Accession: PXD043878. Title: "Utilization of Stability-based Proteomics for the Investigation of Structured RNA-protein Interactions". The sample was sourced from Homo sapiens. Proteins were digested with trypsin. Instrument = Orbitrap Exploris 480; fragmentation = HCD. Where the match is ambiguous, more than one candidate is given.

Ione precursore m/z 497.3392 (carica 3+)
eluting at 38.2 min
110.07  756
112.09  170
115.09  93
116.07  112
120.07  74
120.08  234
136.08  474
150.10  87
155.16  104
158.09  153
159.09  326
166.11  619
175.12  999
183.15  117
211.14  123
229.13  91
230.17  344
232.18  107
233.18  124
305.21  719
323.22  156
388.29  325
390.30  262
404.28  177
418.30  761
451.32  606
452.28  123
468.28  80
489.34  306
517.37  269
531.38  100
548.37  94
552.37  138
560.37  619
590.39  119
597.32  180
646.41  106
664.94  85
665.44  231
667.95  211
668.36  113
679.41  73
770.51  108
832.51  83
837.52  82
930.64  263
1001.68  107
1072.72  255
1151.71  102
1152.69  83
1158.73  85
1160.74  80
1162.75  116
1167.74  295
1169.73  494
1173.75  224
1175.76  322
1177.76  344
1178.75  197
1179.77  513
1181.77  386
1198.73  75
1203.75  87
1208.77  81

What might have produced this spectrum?
1. [TMTpro]-LAAPLLK[TMTpro]R 99%

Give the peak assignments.
175.12 = y(1); 930.64 = y(5); 1001.68 = y(6); 1072.72 = y(7); 418.30 = b(1); 489.34 = b(2); 560.37 = b(3); 770.51 = b(5); 158.09 = y(1)-NH3; 590.39 = y(2)-NH3; 390.30 = a(1); 112.09 = immonium R-NH3; 305.21 = intact tag